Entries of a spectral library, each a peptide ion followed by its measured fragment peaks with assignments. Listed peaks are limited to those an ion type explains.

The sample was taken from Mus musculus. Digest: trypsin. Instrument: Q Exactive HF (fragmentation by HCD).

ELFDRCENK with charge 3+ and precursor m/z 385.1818
(102.055, 8) a1,
(120.081, 100) Imm-F,
(129.102, 60) y1-H2O,
(130.086, 28) y1-NH3,
(147.113, 35) y1,
(215.139, 22) a2,
(225.123, 6) b2-H2O,
(243.135, 7) b2,
(261.156, 13) y2,
(325.158, 13) y5^2,
(382.671, 35) b6^2,
(504.186, 8) DRCE internal
Assignment confidence: 99%

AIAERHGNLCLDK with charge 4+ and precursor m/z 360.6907
(110.072, 28) Imm-H,
(112.087, 9) Imm-R-NH3,
(129.102, 100) y1-H2O,
(130.086, 81) y1-NH3,
(147.113, 91) y1,
(157.134, 89) a2,
(185.128, 25) b2,
(262.139, 42) y2,
(357.190, 10) AER internal,
(373.183, 16) y7-NH3^2,
(375.226, 25) y3,
(419.211, 10) y11^3,
(425.218, 32) b8^2,
(478.233, 19) y4,
(591.312, 11) y5,
(592.801, 13) y10^2,
(628.314, 18) y11^2
Assignment confidence: 99%

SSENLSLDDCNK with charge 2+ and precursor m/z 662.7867
(102.056, 26) Imm-E,
(129.102, 22) y1-H2O,
(130.086, 9) y1-NH3,
(147.076, 21) a2,
(147.113, 14) y1,
(157.061, 16) b2-H2O,
(173.129, 7) LS-CO internal,
(175.071, 23) b2,
(199.071, 8) SE-H2O internal,
(200.139, 9) NL-CO internal,
(201.123, 8) LS internal,
(216.097, 3) EN-CO internal,
(217.082, 7) SE internal,
(226.082, 10) EN-H2O internal,
(228.134, 9) NL internal,
(244.093, 16) EN internal,
(244.129, 4) y2-NH3,
(261.155, 13) y2,
(286.103, 25) b3-H2O,
(304.115, 4) b3,
(331.124, 8) SEN internal,
(339.168, 4) ENL-H2O internal,
(357.175, 4) ENL internal,
(364.166, 16) y3,
(400.148, 6) b4-H2O,
(401.132, 7) b4-NH3,
(418.156, 14) b4,
(479.192, 19) y4,
(503.243, 6) a5,
(513.228, 4) b5-H2O,
(514.216, 6) b5-NH3,
(531.242, 15) b5,
(594.218, 28) y5,
(707.302, 30) y6,
(776.320, 5) y7-H2O,
(794.335, 100) y7,
(907.417, 27) y8,
(1021.456, 24) y9,
(1150.503, 6) y10
Assignment confidence: 99%

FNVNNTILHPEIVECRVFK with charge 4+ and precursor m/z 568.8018
(110.071, 12) Imm-H,
(120.081, 100) Imm-F,
(129.102, 7) y1-H2O,
(130.086, 6) y1-NH3,
(147.113, 9) y1,
(186.124, 10) NV-CO internal,
(214.118, 7) NV internal,
(227.103, 5) PE internal,
(229.094, 4) NN internal,
(234.124, 7) a2,
(245.092, 8) b2-NH3,
(251.151, 10) LH internal,
(262.118, 26) b2,
(326.684, 4) y5^2,
(364.234, 4) ILH internal,
(497.276, 3) y8^2,
(610.328, 16) y10^2,
(652.360, 6) y5,
(669.853, 6) y11-H2O^2,
(678.859, 10) y11^2,
(735.400, 8) y12^2,
(781.397, 6) y6,
(791.939, 6) y13^2,
(842.464, 7) y14^2,
(862.465, 4) y7-H2O,
(880.465, 6) y7,
(890.981, 4) y15-NH3^2,
(899.481, 6) y15^2,
(993.550, 5) y8,
(1219.648, 21) y10
Assignment confidence: 99%

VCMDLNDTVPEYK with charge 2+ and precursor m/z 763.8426
(104.053, 16) Imm-M,
(129.102, 10) y1-H2O,
(130.086, 5) y1-NH3,
(136.075, 13) Imm-Y,
(147.113, 12) y1,
(175.090, 12) a2,
(199.108, 3) PE-CO internal,
(201.124, 4) TV internal,
(203.085, 17) b2,
(227.102, 9) PE internal,
(247.075, 9) MD internal,
(292.165, 3) y2-H2O,
(310.175, 25) y2,
(313.114, 2) NDT-H2O internal,
(331.125, 2) NDT internal,
(334.126, 2) b3,
(343.161, 4) DLN internal,
(350.083, 15) CMD internal,
(360.160, 2) MDL internal,
(390.164, 4) PEY internal,
(421.212, 3) y3-H2O,
(439.217, 4) y3,
(449.150, 12) b4,
(463.170, 4) CMDL internal,
(518.261, 3) y4-H2O,
(536.271, 100) y4,
(635.340, 7) y5,
(736.387, 8) y6,
(851.412, 12) y7,
(948.435, 3) y8-NH3,
(965.458, 18) y8,
(1078.540, 7) y9,
(1176.541, 3) y10-NH3,
(1193.562, 8) y10,
(1324.609, 2) y11,
(1427.615, 4) y12
Assignment confidence: 90%